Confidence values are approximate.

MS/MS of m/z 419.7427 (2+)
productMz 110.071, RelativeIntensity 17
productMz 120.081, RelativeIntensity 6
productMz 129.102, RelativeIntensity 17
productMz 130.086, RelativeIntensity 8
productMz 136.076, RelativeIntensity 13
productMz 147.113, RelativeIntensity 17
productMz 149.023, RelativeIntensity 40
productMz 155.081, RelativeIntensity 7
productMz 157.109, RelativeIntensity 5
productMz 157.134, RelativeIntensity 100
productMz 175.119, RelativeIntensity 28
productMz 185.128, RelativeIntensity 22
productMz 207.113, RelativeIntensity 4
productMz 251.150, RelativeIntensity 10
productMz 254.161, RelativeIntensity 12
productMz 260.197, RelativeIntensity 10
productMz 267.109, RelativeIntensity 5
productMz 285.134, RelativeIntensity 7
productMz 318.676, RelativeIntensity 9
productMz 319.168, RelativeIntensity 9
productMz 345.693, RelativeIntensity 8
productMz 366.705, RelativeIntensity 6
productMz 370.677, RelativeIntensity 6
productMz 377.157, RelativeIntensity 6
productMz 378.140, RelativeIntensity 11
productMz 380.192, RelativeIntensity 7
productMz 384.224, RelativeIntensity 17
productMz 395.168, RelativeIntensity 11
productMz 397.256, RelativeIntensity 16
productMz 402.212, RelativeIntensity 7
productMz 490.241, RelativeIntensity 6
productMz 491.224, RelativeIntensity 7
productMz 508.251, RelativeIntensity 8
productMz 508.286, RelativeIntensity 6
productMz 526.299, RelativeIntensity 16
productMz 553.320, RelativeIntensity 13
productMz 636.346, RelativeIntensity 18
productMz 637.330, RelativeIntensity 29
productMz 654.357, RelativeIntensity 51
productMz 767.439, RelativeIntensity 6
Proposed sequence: ALQEHLK, probability 0.99
Modifications: none; Molecular formula: C37H63N11O11; Theoretical neutral mass: 837.4709 Da; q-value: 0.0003; Source protein: Molecular co-chaperone STI1 (A0A0F7SZ19); Position in protein: 555-561; Species: Phaffia rhodozyma; Observed mass: 837.471 Da; Order not shown by the fragments: none
Peaks accounted for: 147.11 -> y1; 260.20 -> y2; 397.26 -> y3; 526.30 -> y4; 654.36 -> y5; 767.44 -> y6; 384.22 -> y6(2+); 185.13 -> b2; 129.10 -> y1-H2O; 130.09 -> y1-NH3; 508.29 -> y4-H2O; 636.35 -> y5-H2O; 637.33 -> y5-NH3; 318.68 -> y5-H2O(2+); 319.17 -> y5-NH3(2+); 157.13 -> a2; 251.15 -> internal HL; 267.11 -> internal EH; 377.16 -> internal QEH-H2O; 380.19 -> internal EHL; 395.17 -> internal QEH; 508.25 -> internal LQEH; 110.07 -> imm H

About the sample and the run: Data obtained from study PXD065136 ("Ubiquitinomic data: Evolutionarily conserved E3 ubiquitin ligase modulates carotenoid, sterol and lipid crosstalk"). Sample origin: Phaffia rhodozyma. Experimental condition: strain: CBS 6938; material: cells; time: 12 h culture; extract: K-ε-GG ubiquitin remnant peptide enrichment. Digestion protease: trypsin. Measured on Q Exactive HF-X (HCD).